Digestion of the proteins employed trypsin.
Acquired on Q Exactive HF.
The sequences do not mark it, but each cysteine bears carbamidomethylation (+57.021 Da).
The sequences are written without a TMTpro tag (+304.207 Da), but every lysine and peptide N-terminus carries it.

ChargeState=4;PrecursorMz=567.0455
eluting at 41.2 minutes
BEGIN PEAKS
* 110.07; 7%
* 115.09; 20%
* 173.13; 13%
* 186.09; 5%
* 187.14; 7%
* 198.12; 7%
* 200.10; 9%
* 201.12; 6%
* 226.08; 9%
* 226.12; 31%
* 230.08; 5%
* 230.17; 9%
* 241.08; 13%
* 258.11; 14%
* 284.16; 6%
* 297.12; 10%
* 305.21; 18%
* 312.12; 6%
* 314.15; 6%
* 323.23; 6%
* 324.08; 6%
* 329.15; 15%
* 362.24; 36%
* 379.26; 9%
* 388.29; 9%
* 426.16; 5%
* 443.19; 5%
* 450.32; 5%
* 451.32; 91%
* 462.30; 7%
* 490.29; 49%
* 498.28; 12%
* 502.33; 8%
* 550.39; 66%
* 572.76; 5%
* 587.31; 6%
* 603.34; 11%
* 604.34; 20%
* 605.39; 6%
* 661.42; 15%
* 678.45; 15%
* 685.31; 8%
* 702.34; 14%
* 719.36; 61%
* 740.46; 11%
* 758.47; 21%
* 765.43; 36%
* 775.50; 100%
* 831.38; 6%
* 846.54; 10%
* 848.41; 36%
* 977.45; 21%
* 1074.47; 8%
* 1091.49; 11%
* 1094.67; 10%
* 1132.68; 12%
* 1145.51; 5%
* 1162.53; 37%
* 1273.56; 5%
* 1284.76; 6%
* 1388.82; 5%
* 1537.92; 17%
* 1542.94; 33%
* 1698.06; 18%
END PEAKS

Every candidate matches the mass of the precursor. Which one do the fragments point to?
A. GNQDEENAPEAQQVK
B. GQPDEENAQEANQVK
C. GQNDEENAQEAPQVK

GQNDEENAQEAPQVK, labeled C.

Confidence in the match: high
Annotated peaks:
y4 775.50
y1 451.32
y2 550.39
b4 719.36
b2 490.29
b8 1162.53
b5 848.41
b1 362.24
int(PQ) 226.12
b6 977.45
y4-NH3 758.47
b3 604.34
whole tag 305.21
int(AQE) 329.15
y3-NH3 661.42
y3 678.45
b4-NH3 702.34
int(QE) 258.11
b7 1091.49
y5 846.54
int(AQ) 200.10
b7-NH3 1074.47
int(PQ-CO) 198.12
a2 462.30
int(NAQ) 314.15
b3-NH3 587.31
b5-NH3 831.38
b9-NH3 1273.56
b8-NH3 1145.51
int(ENAQ) 443.19
int(ND) 230.08
int(NA) 186.09